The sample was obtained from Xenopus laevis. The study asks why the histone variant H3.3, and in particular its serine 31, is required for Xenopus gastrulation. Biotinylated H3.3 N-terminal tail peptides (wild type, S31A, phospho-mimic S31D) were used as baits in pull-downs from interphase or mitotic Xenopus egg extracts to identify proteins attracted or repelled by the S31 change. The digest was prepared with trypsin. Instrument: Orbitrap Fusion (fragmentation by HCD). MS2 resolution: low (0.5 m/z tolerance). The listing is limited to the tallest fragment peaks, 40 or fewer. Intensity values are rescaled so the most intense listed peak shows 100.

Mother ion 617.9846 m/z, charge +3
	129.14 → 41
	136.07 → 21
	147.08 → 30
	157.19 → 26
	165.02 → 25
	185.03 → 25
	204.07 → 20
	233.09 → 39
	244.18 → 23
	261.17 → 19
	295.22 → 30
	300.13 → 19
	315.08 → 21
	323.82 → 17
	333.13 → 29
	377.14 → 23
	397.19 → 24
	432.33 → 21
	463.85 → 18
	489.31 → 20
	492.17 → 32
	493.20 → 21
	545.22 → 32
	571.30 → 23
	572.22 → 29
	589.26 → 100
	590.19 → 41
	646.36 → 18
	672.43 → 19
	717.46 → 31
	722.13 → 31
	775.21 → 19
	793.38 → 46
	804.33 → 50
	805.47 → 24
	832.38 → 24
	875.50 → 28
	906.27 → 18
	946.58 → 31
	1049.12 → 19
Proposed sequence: FQDTTEALAASTALVEGK (almost certain, 99%)
Modified residues: none
Formula: C80H130N20O30
Monoisotopic mass: 1850.9262 Da
Mass error: +3.1 ppm
Explained intensity: 49%
Bonds covered: 12 of 17
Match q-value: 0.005
Stretches of unproven order: F1-T4, T5-E6, T12-A13
Ion assignments:
y1-H2O: 129.14
y1: 147.08
y2: 204.07
y3-H2O: 315.08
y3: 333.13
b7++: 397.19
y4: 432.33
b9++: 489.31
b4: 492.17
y5: 545.22
y7: 717.46
b6: 722.13
b7-H2O: 775.21
b7: 793.38
y8: 804.33
y8 M+1: 805.47
y9: 875.50
b8: 906.27
y10: 946.58